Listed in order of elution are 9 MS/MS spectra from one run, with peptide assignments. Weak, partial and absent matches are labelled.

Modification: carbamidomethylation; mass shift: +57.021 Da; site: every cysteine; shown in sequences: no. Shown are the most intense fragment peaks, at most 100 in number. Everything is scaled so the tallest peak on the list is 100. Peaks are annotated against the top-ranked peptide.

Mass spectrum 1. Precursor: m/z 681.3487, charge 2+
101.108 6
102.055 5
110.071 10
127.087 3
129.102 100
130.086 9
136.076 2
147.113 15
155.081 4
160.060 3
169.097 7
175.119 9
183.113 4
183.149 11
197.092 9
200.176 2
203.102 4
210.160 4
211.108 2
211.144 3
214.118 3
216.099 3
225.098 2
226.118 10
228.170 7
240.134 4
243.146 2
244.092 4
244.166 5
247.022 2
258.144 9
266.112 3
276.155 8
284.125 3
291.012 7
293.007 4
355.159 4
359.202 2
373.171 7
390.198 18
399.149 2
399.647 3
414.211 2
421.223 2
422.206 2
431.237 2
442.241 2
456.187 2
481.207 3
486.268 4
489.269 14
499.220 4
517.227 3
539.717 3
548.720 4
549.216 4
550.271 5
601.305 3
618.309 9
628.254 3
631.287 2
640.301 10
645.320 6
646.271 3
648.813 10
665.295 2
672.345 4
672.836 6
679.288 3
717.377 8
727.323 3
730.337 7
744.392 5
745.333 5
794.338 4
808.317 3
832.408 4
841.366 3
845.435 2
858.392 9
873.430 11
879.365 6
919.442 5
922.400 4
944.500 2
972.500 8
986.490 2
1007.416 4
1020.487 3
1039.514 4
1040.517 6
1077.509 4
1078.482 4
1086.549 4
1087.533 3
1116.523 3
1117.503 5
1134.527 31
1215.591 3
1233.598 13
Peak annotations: a1 at 101.108, immonium E at 102.055, y1-H2O at 129.102, y1-NH3 at 130.086, y1 at 147.113, a2 at 200.176, b2-H2O at 210.160, b2-NH3 at 211.144, int(VGG) at 214.118, int(GGT) at 216.099, b2 at 228.170, y2-H2O at 258.144, y2 at 276.155, y3-NH3 at 373.171, y3 at 390.198, y4 at 489.269, y5 at 618.309, b7 at 645.320, p-H2O++ at 672.345, p-NH3++ at 672.836, y6 at 717.377, b8 at 744.392, y7 at 832.408, a9 at 845.435, b9 at 873.430, y8 at 919.442, a10 at 944.500, b10 at 972.500, y9 at 1020.487, y10 at 1077.509, b11 at 1086.549, y11-H2O at 1116.523, y11-NH3 at 1117.503, y11 at 1134.527, b12 at 1215.591, y12 at 1233.598
Possible sequences:
#1 KVGGTSDVEVNEK, secure
Backbone bonds with an ion: 12 of 12; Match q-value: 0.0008; Taxon: Homo sapiens; Observed mass: 1360.683 Da; Order not fixed by the main ion series: none

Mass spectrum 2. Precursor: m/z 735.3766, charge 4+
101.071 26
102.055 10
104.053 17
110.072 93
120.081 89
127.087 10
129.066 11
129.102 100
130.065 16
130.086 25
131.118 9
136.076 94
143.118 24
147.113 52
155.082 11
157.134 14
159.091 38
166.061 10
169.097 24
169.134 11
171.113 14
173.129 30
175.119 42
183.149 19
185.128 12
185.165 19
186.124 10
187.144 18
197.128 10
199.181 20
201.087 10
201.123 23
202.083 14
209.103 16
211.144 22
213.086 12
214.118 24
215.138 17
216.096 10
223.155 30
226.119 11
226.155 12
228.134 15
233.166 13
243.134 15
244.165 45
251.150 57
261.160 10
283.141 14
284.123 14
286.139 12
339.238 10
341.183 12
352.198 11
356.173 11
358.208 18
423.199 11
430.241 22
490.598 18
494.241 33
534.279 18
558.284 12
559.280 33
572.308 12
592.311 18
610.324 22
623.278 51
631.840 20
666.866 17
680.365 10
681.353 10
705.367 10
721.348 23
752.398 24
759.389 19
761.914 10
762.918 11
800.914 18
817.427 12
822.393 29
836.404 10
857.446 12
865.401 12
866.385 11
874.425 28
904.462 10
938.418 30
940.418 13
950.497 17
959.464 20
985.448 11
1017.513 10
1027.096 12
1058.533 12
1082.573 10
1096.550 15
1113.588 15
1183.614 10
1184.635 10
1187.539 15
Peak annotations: immonium E at 102.055, immonium M at 104.053, immonium H at 110.072, y1 at 175.119, int(GGV) at 214.118, a2 at 223.155, b2 at 251.150, b3 at 352.198, y3 at 423.199, y4-CH4SO at 430.241, b13+++ at 490.598, y4 at 494.241, b14+++ at 534.279, y5-CH4SO at 559.280, b11++ at 610.324, y5 at 623.278, b12++ at 666.866, b14++ at 800.914, b15++ at 857.446, y8-CH4SO at 874.425, y8 at 938.418, b10 at 1082.573
Possible sequences:
#1 HLTTSITTLNHLHMLAGGVDSLEAM[+15.9949]TR at M+3, secure
Backbone bonds with an ion: 13 of 26; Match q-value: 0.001; Taxon: Homo sapiens; Observed mass: 2937.477 Da (M+3 peak); Order not fixed by the main ion series: H1-L2, T4-N10, A16-V19, D20-L22, M25-T26

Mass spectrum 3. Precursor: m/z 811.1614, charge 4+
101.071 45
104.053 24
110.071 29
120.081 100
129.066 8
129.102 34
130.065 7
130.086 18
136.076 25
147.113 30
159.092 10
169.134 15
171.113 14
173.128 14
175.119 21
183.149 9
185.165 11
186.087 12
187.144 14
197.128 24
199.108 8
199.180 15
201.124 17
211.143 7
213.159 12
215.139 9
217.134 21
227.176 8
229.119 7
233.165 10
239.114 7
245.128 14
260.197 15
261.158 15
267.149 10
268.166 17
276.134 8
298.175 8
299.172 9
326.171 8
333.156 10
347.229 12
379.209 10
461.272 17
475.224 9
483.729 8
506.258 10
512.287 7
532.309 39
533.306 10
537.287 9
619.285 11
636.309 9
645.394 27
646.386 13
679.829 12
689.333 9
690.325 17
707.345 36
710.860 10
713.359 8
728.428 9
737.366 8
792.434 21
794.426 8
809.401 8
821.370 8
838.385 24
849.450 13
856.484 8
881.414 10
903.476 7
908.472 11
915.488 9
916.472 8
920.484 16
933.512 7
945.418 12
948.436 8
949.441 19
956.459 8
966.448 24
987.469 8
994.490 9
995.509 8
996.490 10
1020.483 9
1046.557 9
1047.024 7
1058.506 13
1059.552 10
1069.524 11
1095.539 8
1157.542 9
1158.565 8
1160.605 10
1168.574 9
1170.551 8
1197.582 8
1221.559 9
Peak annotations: a1 at 101.071, immonium M at 104.053, immonium H at 110.071, immonium F at 120.081, y1-H2O at 129.102, y1-NH3 at 130.086, y1 at 147.113, int(SL-CO) at 173.128, int(GQ) at 186.087, int(LT-CO) at 187.144, int(LT-H2O) at 197.128, int(LL-CO) at 199.180, int(SL) at 201.124, int(LT) at 215.139, int(LL) at 227.176, int(LD) at 229.119, int(TH) at 239.114, y2 at 260.197, int(QF) at 276.134, int(GQL) at 299.172, int(QFG) at 333.156, y3 at 347.229, b3 at 379.209, y4 at 461.272, b8++ at 483.729, y5 at 532.309, b5-NH3 at 619.285, b5 at 636.309, y6 at 645.394, b6-H2O at 689.333, b6-NH3 at 690.325, b6 at 707.345, y7-CH4SO at 728.428, y7 at 792.434, b7-NH3 at 821.370, b7 at 838.385, y8-CH4SO at 856.484, y8 at 920.484, b8-H2O at 948.436, b8-H2O isotope at 949.441, b8 at 966.448, b17-NH3++ at 987.469, b26+++ at 994.490, b10 at 1170.551
Possible sequences:
#1 QLHEQAMQFGQLLTHLDTTQQM[+15.9949]IANSLK at M+1, probable
#2 QLHEQAMQFGQ[+0.9840]LLTHLDTTQQM[+15.9949]IANSLK, outside chance
The extra dalton could be deamidation or an isotope peak.
Backbone bonds with an ion: 14 of 27; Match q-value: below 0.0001; Taxon: Homo sapiens; Observed mass: 3240.616 Da (M+1 peak); Order not fixed by the main ion series: Q1-H3, E4-Q5, F9-G10, Q11-Q20

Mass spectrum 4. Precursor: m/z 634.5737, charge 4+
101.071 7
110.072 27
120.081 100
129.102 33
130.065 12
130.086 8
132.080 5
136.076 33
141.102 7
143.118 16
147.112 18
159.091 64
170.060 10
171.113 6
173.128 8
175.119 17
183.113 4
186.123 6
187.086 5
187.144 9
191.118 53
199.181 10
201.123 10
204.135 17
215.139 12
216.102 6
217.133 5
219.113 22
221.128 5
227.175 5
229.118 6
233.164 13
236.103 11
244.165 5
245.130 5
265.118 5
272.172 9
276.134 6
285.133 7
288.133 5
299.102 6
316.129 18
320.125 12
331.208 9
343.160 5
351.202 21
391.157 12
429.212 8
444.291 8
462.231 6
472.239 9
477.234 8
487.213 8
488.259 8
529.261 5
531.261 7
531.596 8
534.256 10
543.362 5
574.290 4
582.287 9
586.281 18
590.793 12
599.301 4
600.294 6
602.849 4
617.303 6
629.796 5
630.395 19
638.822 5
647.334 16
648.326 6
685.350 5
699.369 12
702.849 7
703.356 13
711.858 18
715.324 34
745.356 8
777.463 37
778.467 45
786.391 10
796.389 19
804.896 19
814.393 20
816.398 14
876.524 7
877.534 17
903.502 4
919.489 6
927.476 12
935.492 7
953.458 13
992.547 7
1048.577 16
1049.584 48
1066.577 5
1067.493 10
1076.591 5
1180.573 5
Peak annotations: immonium Q at 101.071, immonium H at 110.072, immonium F at 120.081, y1-H2O at 129.102, y1-NH3 at 130.086, y1 at 147.112, immonium W at 159.091, y2-H2O at 186.123, int(LL-CO) at 199.181, a2 at 201.123, y2 at 204.135, int(LL) at 227.175, b2 at 229.118, int(HF) at 285.133, int(WE-CO) at 288.133, int(WE) at 316.129, b4 at 343.160, y3 at 351.202, int(IWE) at 429.212, int(KEDV) at 472.239, y8++ at 477.234, y4 at 488.259, y9++ at 534.256, b6-H2O at 582.287, y10++ at 590.793, b6 at 600.294, y5 at 617.303, y11-NH3++ at 638.822, y11++ at 647.334, y12-H2O++ at 702.849, y12++ at 711.858, b7 at 715.324, y6 at 745.356, b8-H2O at 796.389, y13++ at 804.896, b8 at 814.393, y7 at 816.398, b9 at 927.476, y8 at 953.458, y9 at 1067.493, y10 at 1180.573
Possible sequences:
#1 [+27.9949]-TVGGKEDVIWELLNHAQEHFGK, favoured
Observed mass: 2534.266 Da

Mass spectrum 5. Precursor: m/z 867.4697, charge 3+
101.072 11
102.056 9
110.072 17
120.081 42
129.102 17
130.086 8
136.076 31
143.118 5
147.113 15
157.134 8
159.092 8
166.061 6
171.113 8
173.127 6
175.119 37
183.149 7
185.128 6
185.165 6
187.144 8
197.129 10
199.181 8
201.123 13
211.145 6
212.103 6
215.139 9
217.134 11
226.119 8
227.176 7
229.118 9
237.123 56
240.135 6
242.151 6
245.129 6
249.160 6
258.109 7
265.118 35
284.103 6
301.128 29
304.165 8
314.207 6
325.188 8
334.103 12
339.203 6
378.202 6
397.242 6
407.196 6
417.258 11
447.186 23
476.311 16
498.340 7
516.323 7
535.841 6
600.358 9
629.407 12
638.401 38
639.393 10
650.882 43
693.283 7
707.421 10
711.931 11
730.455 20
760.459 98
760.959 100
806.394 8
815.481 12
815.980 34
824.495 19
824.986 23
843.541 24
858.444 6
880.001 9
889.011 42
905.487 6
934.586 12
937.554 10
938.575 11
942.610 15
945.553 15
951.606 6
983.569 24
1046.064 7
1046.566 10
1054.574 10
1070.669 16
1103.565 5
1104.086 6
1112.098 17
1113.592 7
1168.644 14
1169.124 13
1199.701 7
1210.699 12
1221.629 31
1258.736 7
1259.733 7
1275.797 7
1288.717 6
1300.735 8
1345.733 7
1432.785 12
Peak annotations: immonium Q at 101.072, immonium E at 102.056, immonium F at 120.081, immonium Y at 136.076, int(AV-CO) at 143.118, immonium W at 159.092, int(AV) at 171.113, int(SL-CO) at 173.127, y1 at 175.119, int(PL-CO) at 183.149, int(VP) at 197.129, int(LL-CO) at 199.181, int(SL) at 201.123, int(PL) at 211.145, int(PF-CO) at 217.134, int(QP) at 226.119, int(LL) at 227.176, int(LD) at 229.118, a2 at 237.123, int(PF) at 245.129, int(EQ) at 258.109, b2 at 265.118, int(PGAV) at 325.188, int(DW[+31.9898]) at 334.103, b3 at 378.202, int(VPSL) at 397.242, int(LDW[+31.9898]) at 447.186, y8++ at 476.311, y4 at 498.340, y12++ at 638.401, b5-H2O at 693.283, y13++ at 711.931, y14++ at 760.459, y14++ isotope at 760.959, y15-H2O++ at 815.481, y15-NH3++ at 815.980, y15++ at 824.495, y16-H2O++ at 880.001, y16++ at 889.011, y8-NH3 at 934.586, y17++ at 945.553, y8 at 951.606, y18-NH3++ at 1046.064, y18-NH3++ isotope at 1046.566, y19++ at 1112.098, y20++ at 1168.644, y12 at 1275.797
Possible sequences:
#1 TYLDW[+31.9898]LEQPFPGAVPSLRPLLR, probable
Backbone bonds with an ion: 11 of 21; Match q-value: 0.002; Taxon: Homo sapiens; Observed mass: 2599.387 Da; Order not fixed by the main ion series: T1-Y2, D4-W5, P11-V14, P15-R18, P19-L21

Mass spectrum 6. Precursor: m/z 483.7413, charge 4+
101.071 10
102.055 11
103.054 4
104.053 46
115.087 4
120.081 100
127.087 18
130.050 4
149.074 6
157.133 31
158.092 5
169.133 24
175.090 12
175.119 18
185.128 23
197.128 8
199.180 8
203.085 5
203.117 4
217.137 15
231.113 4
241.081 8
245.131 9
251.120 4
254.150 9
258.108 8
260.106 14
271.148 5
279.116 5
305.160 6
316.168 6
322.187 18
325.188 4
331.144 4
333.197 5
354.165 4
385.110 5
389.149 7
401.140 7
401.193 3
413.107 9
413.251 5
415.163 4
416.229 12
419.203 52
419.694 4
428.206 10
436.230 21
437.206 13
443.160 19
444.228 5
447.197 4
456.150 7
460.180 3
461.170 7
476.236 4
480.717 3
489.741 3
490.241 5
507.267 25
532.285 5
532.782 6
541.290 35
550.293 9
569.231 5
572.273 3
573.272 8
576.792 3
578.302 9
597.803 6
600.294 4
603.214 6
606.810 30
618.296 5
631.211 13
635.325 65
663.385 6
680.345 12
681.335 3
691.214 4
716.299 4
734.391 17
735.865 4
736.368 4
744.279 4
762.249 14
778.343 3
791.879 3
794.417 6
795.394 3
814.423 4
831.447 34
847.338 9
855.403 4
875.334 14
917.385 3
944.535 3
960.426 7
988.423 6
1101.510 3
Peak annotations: nothing assigned
Possible sequences: none found
Observed mass: 1930.936 Da

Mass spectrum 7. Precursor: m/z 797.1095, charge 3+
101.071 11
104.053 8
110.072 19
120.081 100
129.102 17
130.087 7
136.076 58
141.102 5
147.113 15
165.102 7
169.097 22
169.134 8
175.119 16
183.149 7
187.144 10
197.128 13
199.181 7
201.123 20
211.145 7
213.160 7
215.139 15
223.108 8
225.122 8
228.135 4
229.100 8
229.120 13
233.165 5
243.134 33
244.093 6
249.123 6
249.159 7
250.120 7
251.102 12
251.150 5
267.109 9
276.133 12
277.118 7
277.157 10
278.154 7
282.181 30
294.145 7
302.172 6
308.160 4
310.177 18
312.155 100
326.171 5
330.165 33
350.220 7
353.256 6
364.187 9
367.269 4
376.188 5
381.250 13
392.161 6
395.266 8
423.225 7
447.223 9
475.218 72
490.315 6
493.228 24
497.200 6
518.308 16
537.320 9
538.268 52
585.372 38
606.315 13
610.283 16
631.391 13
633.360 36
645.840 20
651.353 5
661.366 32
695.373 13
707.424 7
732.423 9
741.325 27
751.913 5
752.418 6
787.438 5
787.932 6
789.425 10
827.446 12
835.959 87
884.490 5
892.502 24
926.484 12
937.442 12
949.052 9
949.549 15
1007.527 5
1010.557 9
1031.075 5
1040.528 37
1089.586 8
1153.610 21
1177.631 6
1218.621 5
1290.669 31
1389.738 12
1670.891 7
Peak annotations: immonium Q at 101.071, immonium H at 110.072, immonium F at 120.081, immonium Y at 136.076, int(PA-CO) at 141.102, int(PA) at 169.097, y1 at 175.119, int(LP-CO) at 183.149, int(LS) at 201.123, int(LP) at 211.145, int(IV) at 213.160, a2 at 215.139, int(SY-CO) at 223.108, b2-H2O at 225.122, int(IN) at 228.135, b2 at 243.134, int(YL-CO) at 249.159, int(SY) at 251.102, int(HI) at 251.150, int(YL) at 277.157, int(LPA) at 282.181, a3 at 302.172, b3-H2O at 312.155, b3 at 330.165, int(IVH) at 350.220, int(LSY) at 364.187, int(PAIV) at 381.250, int(LLPA) at 395.266, b4-H2O at 475.218, b4 at 493.228, int(PAIVH) at 518.308, b5 at 606.315, int(PAIVHI) at 631.391, y10++ at 645.840, y5 at 661.366, y11++ at 695.373, b13++ at 732.423, y12++ at 751.913, y12++ isotope at 752.418, y13++ at 787.438, y13++ isotope at 787.932, y6 at 789.425, y14-NH3++ at 827.446, y14++ at 835.959, y15++ at 892.502, y7 at 926.484, y16++ at 949.052, y16++ isotope at 949.549, y8 at 1040.528, y9 at 1153.610, y10 at 1290.669, y11 at 1389.738
Possible sequences:
#1 [+27.9949]-TLSYLLPAIVHINHQPFLER, probable
Backbone bonds with an ion: 15 of 19; Taxon: Homo sapiens; Observed mass: 2388.307 Da; Order not fixed by the main ion series: T1-L2, P16-E19

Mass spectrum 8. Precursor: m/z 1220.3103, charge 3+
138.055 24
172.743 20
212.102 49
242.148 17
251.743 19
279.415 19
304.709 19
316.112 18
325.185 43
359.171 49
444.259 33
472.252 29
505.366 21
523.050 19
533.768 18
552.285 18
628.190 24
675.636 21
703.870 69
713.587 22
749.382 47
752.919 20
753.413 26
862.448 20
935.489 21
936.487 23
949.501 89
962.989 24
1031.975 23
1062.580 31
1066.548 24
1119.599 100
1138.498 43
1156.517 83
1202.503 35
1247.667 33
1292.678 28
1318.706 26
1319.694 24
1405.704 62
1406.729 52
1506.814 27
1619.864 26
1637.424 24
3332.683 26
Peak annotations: int(PN) at 212.102, int(LQ) at 242.148, int(PNL) at 325.185, b3 at 359.171, a4 at 444.259, b4 at 472.252, b9++ at 533.768, b5-NH3 at 552.285, b12++ at 703.870, y6 at 749.382, b13++ at 753.413, y8 at 949.501, y9 at 1062.580, b9 at 1066.548, y10 at 1119.599, y11 at 1247.667, b11 at 1292.678, y12 at 1318.706, b12 at 1406.729
Possible sequences:
#1 FPNLPPREDIINVLQETQFSAQGLSIEQTMLK at M+2, probable
Backbone bonds with an ion: 12 of 31; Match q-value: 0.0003; Taxon: Homo sapiens; Observed mass: 3657.909 Da (M+2 peak); Order not fixed by the main ion series: F1-N3, P5-D9, L14-S20, S25-I26, E27-K32

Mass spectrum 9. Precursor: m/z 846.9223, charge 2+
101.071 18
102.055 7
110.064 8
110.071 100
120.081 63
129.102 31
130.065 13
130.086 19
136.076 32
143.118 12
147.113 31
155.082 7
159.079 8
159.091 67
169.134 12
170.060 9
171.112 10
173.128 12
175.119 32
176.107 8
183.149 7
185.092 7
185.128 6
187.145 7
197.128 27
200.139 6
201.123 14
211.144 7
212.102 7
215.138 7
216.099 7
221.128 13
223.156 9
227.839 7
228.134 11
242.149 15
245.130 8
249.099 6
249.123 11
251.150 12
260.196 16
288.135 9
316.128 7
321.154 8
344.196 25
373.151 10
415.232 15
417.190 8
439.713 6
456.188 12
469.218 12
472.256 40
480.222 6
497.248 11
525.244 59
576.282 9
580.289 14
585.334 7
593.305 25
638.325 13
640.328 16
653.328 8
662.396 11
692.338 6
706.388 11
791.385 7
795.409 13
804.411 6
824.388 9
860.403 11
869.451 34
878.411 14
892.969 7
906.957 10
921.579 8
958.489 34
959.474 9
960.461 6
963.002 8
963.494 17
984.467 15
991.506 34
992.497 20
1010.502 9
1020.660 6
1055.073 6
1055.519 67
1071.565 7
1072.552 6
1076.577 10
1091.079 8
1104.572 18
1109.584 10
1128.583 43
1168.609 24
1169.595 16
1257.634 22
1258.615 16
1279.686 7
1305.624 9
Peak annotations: immonium E at 102.055, immonium F at 120.081, immonium Y at 136.076, immonium W at 159.091, y1 at 175.119, a2 at 221.128, b2 at 249.123, y2-NH3 at 321.154, int(WEG) at 373.151, b3-H2O at 417.190, y3 at 469.218, y6 at 795.409, y7 at 958.489, y8 at 1071.565, y9 at 1128.583, y10 at 1257.634
Possible sequences:
#1 FTWEGLYNVLMYR at M+1, probable
Backbone bonds with an ion: 8 of 12; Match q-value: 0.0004; Taxon: Homo sapiens; Observed mass: 1691.830 Da (M+1 peak); Order not fixed by the main ion series: F1-T2, N8-L10, M11-Y12

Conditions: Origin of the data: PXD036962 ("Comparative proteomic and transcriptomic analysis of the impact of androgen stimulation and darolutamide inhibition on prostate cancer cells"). This one is from Homo sapiens. Androgen-sensitive VCaP prostate cancer cells were stimulated with the synthetic androgen R1881 and treated with the AR antagonist darolutamide, and profiled by label-free proteomics at two time points. The study compares protein responses with transcript responses to androgen stimulation and AR inhibition. The sample: strain: VCaP; material: prostate cancer cell line. Peptides were produced with trypsin as the protease. Acquisition: HCD on Q Exactive Plus.